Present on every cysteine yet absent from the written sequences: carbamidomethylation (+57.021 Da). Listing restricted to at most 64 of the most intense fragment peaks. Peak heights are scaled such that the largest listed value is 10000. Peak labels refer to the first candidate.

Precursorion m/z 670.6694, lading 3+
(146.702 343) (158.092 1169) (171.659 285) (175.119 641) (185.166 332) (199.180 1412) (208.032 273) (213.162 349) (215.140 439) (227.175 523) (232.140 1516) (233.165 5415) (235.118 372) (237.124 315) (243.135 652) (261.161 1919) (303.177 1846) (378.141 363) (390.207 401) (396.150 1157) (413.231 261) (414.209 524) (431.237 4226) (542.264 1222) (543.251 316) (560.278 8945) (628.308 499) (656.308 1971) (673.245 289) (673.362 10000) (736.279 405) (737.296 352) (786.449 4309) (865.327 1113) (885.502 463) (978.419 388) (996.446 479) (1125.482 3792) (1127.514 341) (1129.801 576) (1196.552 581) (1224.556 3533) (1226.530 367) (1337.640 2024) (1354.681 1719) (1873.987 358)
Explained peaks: 175.119 (y1 +R), 232.140 (y2 +G), 303.177 (y3 +A), 431.237 (y4 +Q), 560.278 (y5 +E), 673.362 (y6 +L), 786.449 (y7 +L), 885.502 (y8 +V), 1354.681 (y13), 261.161 (b2 +FL), 390.207 (b3 +E), 656.308 (b5 +EH), 996.446 (b9), 1125.482 (b10 +E), 1224.556 (b11 +V), 1337.640 (b12 +L), 158.092 (y1-17), 414.209 (y4-17), 542.264 (y5-18), 543.251 (y5-17), 978.419 (b9-18), 233.165 (a2), 628.308 (a5), 185.166 (internal VL-28), 199.180 (internal LL-28), 213.162 (internal VL), 215.140 (internal LE-28), 227.175 (internal LL), 235.118 (internal HP), 243.135 (internal LE), 378.141 (internal EEH-18), 396.150 (internal EEH)
Putative peptide: FLEEHPGGEEVLLEQAGR - confident, 99%
Modifications: none; Monoisotopic mass: 2008.9854 Da; Error: +0.5 ppm; Bonds covered: 12 of 17; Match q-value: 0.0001

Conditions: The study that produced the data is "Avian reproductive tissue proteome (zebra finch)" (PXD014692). Material from Taeniopygia guttata was analysed. Sample conditions: run type: fraction series; extract: RIPA buffer protein extract, SDS-PAGE in-gel tryptic digest. The proteins were cleaved with trypsin. Spectra were recorded on Q Exactive using HCD fragmentation.